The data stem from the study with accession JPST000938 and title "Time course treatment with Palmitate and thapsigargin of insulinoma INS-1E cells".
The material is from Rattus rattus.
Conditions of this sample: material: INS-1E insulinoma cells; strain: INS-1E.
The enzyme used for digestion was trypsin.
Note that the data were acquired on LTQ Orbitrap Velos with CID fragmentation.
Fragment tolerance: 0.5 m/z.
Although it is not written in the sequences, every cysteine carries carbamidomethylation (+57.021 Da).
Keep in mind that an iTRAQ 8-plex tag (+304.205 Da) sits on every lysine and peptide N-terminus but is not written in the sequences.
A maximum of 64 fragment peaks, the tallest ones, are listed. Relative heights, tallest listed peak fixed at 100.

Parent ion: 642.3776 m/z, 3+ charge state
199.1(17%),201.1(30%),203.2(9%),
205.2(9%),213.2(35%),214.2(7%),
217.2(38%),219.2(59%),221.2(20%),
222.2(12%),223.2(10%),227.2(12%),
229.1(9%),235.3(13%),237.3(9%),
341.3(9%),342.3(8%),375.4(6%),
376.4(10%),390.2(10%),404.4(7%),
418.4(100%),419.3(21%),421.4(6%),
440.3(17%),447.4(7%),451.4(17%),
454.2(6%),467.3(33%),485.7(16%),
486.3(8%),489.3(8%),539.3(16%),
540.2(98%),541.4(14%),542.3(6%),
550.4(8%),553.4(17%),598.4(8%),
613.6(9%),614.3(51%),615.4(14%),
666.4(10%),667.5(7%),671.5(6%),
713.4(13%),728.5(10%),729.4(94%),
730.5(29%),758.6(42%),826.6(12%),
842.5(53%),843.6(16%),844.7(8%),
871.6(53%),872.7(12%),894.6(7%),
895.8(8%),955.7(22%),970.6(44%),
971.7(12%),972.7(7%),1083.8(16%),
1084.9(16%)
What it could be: {"IPDQLVILDM[Dioxidation]K": "90%"}
Calculated monoisotopic mass: 1924.1165 Da; Mass error: -2.8 ppm; Explained intensity: 44%; Bond coverage: 8 of 10; From protein: Transmembrane emp24 domain-containing protein 10 (Tmed10, Q63584); Protein positions: 117-127; Stretches of unproven order: P2-Q4
Assigned peaks: 418.4 b1, 729.4 y3, 842.5 y4, 871.6 b5, 614.3 y2, 970.6 b6, 758.6 b4, 955.7 y5, 419.3 b1 13C, 451.4 y1, 485.7 b6(2+), 843.6 y4 13C, 1083.8 b7, 615.4 y2 13C, 971.7 b6 13C, 872.7 b5 13C